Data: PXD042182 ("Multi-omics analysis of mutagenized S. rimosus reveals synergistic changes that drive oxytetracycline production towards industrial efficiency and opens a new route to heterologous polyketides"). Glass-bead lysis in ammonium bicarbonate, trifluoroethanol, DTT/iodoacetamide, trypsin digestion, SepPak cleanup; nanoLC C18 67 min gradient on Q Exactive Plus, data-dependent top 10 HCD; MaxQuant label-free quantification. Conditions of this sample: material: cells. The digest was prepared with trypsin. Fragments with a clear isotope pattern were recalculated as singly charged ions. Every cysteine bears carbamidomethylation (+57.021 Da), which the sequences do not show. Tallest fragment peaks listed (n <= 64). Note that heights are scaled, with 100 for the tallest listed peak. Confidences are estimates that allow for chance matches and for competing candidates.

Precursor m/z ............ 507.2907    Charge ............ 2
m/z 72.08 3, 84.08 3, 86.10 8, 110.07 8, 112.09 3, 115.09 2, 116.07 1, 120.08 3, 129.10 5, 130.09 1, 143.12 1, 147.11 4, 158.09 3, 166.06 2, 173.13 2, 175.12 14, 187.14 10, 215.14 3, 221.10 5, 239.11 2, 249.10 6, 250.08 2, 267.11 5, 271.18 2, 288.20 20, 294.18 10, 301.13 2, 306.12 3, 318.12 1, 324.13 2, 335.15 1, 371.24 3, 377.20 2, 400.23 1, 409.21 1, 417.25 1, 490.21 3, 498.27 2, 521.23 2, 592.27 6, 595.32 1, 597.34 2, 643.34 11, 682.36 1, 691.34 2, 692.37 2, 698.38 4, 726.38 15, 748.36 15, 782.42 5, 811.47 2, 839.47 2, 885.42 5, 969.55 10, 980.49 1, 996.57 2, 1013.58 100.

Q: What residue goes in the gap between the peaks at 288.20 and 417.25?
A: Difference 129.05, in line with glutamate (E) (residue mass 129.04).

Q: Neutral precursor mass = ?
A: 1012.567 Da. Working: subtract the proton mass 1.00728 from the m/z, then multiply by 2.

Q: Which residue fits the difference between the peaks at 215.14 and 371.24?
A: gap=156.10; residue=arginine (R); residue mass=156.10

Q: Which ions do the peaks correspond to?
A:
1013.58	parent
288.20	y2
726.38	b6
175.12	y1
643.34	y5
187.14	a2
86.10	L/I immonium
782.42	y6-NH3
698.38	a6
158.09	y1-NH3
112.09	R-NH3 immonium
215.14	b2
371.24	b3
597.34	b5
839.47	b7
271.18	y2-NH3
811.47	a7
417.25	y3
400.23	y6++

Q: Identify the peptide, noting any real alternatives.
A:
- TIRPEEIR (98%)

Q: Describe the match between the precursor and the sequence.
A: The theoretical m/z is 507.2905, which gives an error of +0.3 ppm.

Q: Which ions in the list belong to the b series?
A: b2, b3, b5, b6 and b7.

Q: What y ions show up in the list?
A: y1, y2, y3, y5 and y6.

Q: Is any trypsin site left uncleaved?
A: None present.